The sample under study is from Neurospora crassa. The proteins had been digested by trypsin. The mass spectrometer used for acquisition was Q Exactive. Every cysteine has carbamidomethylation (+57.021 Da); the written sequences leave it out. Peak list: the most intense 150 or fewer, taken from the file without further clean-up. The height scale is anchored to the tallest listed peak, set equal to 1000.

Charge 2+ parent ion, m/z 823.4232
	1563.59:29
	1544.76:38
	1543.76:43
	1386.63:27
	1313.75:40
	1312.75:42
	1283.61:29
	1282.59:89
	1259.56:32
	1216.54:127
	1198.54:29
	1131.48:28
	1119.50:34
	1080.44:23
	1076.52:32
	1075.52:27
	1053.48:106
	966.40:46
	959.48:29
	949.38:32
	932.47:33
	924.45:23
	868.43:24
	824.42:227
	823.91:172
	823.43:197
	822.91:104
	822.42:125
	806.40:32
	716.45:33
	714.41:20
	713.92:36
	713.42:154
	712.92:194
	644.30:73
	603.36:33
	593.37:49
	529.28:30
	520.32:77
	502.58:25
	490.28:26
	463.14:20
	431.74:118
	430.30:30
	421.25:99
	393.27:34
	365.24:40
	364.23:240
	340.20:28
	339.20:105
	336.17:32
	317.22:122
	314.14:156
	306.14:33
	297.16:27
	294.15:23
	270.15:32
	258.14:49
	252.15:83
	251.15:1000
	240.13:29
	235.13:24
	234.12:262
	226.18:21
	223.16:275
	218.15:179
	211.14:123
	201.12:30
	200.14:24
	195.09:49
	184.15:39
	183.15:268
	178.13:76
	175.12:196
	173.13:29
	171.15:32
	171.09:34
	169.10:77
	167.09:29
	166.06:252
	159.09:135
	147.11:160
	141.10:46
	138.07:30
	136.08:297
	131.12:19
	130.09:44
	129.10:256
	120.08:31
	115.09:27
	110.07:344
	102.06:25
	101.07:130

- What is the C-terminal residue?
  Lysine, symbol K.

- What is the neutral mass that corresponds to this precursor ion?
  In daltons, 1644.832, from (m/z − 1.00728) × 2.

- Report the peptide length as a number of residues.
  Number of residues: 15.

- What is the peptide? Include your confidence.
  LHLGSEESAEYIVAK
Confidence in the match: confident
Competing matches: none found

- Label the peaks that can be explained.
  102.06 (imm. E) | 110.07 (imm. H) | 129.10 (y1-H2O) | 130.09 (y1-NH3) | 136.08 (imm. Y) | 147.11 (y1) | 200.14 (y2-H2O) | 201.12 (y2-NH3) | 218.15 (y2) | 223.16 (a2) | 240.13 (int LGS-H2O) | 251.15 (b2) | 252.15 (b2 isotope) | 258.14 (int LGS) | 317.22 (y3) | 364.23 (b3) | 365.24 (b3 isotope) | 421.25 (b4) | 430.30 (y4) | 431.74 (y8-H2O++) | 490.28 (b5-H2O) | 593.37 (y5) | 823.43 (prec++) | 924.45 (b9) | 1053.48 (b10) | 1198.54 (b11-H2O) | 1216.54 (b11) | 1282.59 (y12) | 1283.61 (y12 isotope)

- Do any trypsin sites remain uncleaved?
  No, none.

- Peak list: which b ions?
  b2, b3, b4, b9, b10 and b11.